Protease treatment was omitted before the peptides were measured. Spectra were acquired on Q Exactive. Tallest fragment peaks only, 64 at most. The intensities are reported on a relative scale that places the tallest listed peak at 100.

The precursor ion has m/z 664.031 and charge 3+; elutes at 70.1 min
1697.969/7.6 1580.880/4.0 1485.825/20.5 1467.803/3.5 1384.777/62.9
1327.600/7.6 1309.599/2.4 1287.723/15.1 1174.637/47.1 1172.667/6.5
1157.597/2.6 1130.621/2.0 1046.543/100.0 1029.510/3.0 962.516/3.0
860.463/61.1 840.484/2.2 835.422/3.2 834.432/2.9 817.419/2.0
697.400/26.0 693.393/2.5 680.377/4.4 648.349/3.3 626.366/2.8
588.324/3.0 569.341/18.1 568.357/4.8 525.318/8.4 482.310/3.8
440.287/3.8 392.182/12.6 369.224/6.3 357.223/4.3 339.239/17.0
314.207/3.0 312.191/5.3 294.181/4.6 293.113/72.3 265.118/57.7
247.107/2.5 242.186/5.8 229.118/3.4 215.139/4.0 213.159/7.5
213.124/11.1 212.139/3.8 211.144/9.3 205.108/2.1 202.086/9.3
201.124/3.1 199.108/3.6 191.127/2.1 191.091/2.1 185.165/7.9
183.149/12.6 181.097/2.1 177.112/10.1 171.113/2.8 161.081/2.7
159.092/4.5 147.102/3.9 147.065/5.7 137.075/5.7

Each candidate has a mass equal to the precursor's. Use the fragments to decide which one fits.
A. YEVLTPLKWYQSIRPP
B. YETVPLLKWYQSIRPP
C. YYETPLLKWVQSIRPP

Select A (YEVLTPLKWYQSIRPP).

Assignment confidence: almost certain
Fragment assignments: imm W = 159.092; int(TP-28) = 171.113; int(TP-18) = 181.097; int(PL-28) = 183.149; int(VL-28) = 185.165; int(TP) = 199.108; int(SI) = 201.124; int(PL) = 211.144; y2 = 213.124; int(VL) = 213.159; int(LT) = 215.139; int(EV) = 229.118; int(LK) = 242.186; a2 = 265.118; b2 = 293.113; int(LTP-18) = 294.181; int(LTP) = 312.191; int(VLT) = 314.207; int(PLK) = 339.239; int(SIR) = 357.223; y3 = 369.224; b3 = 392.182; int(TPLK) = 440.287; y4 = 482.310; int(PLKW) = 525.318; y5 = 569.341; y6-17 = 680.377; y6 = 697.400; y14-18^2 = 840.484; y7 = 860.463; y8-17 = 1029.510; y8 = 1046.543; b9 = 1130.621; y9 = 1174.637; y10 = 1287.723; y11 = 1384.777; y12-18 = 1467.803; y12 = 1485.825; y14 = 1697.969